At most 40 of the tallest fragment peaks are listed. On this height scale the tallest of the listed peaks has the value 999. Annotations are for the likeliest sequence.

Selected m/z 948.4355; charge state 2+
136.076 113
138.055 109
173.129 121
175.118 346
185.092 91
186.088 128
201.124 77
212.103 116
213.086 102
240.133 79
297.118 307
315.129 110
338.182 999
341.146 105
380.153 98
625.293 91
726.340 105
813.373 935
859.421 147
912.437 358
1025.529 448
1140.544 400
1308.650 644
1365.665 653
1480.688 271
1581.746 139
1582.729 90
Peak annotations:
175.12,y1
338.18,y2
625.29,y5
726.34,y6
813.37,y7
912.44,y8
1025.53,y9
1140.54,y10
1308.65,y12
1365.67,y13
1480.69,y14
1581.75,y15
315.13,b3
297.12,b3-H2O
186.09,internal GQ
341.15,internal DGPA
136.08,immonium Y
Assignment: EGQTDGPADLVSTTADYR
Confidence: confident, 99%
Modifications: none; Calculated mass: 1894.8545 Da; Intensity explained: 86%; Protein match: Protein Red (DPMN_107181, A0A9D4QKN5); Position in protein: 113-130; Order not fixed by the main ion series: E1-Q3, P7-A8, T14-D16

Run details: The specimen is from Dreissena polymorpha. Proteolysis: trypsin. Instrument | Q Exactive.